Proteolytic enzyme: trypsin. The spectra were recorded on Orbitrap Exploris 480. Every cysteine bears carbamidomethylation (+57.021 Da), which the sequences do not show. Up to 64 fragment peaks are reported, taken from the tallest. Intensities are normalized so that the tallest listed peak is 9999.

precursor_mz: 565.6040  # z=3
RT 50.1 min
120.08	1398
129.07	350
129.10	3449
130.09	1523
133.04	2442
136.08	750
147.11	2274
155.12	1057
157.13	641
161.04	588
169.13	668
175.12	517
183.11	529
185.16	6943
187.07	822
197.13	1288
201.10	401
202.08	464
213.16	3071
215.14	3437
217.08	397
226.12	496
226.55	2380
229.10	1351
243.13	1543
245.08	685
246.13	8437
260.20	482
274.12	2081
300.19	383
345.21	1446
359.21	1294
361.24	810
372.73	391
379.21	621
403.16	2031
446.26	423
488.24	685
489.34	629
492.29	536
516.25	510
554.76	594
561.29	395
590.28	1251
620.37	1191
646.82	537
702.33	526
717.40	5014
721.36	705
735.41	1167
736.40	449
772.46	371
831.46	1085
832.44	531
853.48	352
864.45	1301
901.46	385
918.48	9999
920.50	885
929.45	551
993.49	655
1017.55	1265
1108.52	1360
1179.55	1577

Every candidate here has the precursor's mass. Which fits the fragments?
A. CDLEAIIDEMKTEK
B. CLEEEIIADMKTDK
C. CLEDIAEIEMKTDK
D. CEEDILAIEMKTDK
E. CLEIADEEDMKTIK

Result: E, CLEIADEEDMKTIK.

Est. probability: 0.99
Matched peaks: 147.11 is y1+, 260.20 is y2+, 361.24 is y3+, 489.34 is y4+, 620.37 is y5+, 735.41 is y6+, 864.45 is y7+, 993.49 is y8+, 1108.52 is y9+, 554.76 is y9++, 1179.55 is y10+, 590.28 is y10++, 646.82 is y11++, 274.12 is b2+, 403.16 is b3+, 516.25 is b4+, 129.10 is y1-H2O+, 130.09 is y1-NH3+, 717.40 is y6-H2O+, 359.21 is y6-H2O++, 488.24 is y8-H2O++, 702.33 is y12-H2O++, 133.04 is a1+, 246.13 is a2+, 187.07 is int AD, 197.13 is int TI-H2O, 215.14 is int TI, 217.08 is int DE-CO, 243.13 is int LE, 245.08 is int DE
Probable second peptide in the scan: IVSNPQLGFR, 2+, precursor 565.82. Ions: 175.12 is y1+, 213.16 is b2+, 300.19 is b3+, 379.21 is y3+, 492.29 is y4+, 918.48 is y8+, 1017.55 is y9+